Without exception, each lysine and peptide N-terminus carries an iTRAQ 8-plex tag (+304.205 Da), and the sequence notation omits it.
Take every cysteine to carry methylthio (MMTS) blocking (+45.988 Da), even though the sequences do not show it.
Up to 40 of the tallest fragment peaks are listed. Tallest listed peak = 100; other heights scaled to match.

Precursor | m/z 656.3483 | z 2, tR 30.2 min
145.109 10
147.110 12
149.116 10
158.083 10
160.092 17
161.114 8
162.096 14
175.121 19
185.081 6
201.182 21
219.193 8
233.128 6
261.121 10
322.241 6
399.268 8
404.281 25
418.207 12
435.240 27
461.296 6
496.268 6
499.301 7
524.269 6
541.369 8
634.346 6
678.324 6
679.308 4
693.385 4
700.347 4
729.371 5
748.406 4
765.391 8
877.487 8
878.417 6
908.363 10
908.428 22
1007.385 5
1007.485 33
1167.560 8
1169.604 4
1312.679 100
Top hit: VTEGGEPYR
Estimated probability: 98%
Other possibilities: none in contention
Formula: C50[13C]7H90N15[15N]O19; Mass error: +3.6 ppm; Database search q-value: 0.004; Protein match: Neutral alpha-glucosidase AB (GANAB, Q14697); Residues: 270-278; Species: Homo sapiens; Order taken from the database: T2-E3, P7-Y8
Marked peaks: 175.121 y1 | 404.281 b1 | 418.207 y3-17 | 435.240 y3 | 678.324 y6 | 748.406 b5 | 908.428 y8

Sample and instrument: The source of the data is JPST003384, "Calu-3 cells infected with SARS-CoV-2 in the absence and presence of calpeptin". Sample from Homo sapiens. Sample details: strain: Calu-3; material: cells. The digestion used trypsin. Acquisition instrument: TripleTOF 5600.